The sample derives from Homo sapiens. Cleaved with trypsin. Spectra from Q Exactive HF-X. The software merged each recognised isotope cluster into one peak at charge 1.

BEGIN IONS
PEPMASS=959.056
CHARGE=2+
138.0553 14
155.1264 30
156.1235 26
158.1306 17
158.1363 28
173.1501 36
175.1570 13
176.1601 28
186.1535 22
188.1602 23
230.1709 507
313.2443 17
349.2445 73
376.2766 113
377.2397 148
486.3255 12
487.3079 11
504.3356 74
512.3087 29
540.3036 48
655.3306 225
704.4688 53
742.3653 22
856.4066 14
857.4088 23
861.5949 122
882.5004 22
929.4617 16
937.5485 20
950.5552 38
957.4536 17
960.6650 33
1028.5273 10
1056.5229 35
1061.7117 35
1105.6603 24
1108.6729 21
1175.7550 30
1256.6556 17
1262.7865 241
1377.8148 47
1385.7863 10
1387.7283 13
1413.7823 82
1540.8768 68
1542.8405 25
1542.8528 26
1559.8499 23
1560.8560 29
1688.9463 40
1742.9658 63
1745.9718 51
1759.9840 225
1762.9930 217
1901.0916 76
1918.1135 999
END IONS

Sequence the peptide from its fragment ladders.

For precursor m/z 959.056 and charge 2+: neutral mass 1916.097 Da.

Beginning at water plus a proton (19.018), read the y ions from the C-terminus:
y1 376.2766: +357.2588 = K(+229.16)
y2 504.3356: +128.0590 = Q
y3 861.5949: +357.2593 = K(+229.16)
y4 960.6650: +99.0701 = V
y5 1061.7117: +101.0467 = T
y6 1175.7550: +114.0433 = N
y7 1262.7865: +87.0315 = S
y8 1377.8148: +115.0283 = D
y9 1540.8768: +163.0620 = Y
Final y -> MH+: 376.23 = F with the terminal +229.16

b ladder from the N-terminus, baseline proton = 1.007:
b1 377.2397: +376.2324 = F with the terminal +229.16
b2 540.3036: +163.0639 = Y
b3 655.3306: +115.0270 = D
b4 742.3653: +87.0347 = S
b5 856.4066: +114.0413 = N
b6 957.4536: +101.0470 = T
b7 1056.5229: +99.0693 = V
b8 1413.7823: +357.2594 = K(+229.16)
From the last b ion to the whole peptide (MH+, less water): 485.31 = a gap that fits K(+229.16) + Q (order open)

The peptide assignment is [TMT6plex]-FYDSNTVK[TMT6plex]QK[TMT6plex], for which the calculated mass is 1916.098 Da.

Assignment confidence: high
What each peak is: y1+ +K[TMT6plex] at 376.2766 | y2+ +Q at 504.3356 | y3+ +K[TMT6plex] at 861.5949 | y4+ +V at 960.6650 | y5+ +T at 1061.7117 | y6+ +N at 1175.7550 | y7+ +S at 1262.7865 | y8+ +D at 1377.8148 | y9+ +Y at 1540.8768 | b1+ +[TMT6plex]-F at 377.2397 | b2+ +Y at 540.3036 | b3+ +D at 655.3306 | b4+ +S at 742.3653 | b5+ +N at 856.4066 | b6+ +T at 957.4536 | b7+ +V at 1056.5229 | b8+ +K[TMT6plex] at 1413.7823 | y2-H2O+ at 486.3255 | y2-NH3+ at 487.3079 | a1+ at 349.2445 | a2+ at 512.3087 | a6+ at 929.4617 | a7+ at 1028.5273 | a8+ at 1385.7863 | intact tag at 230.1709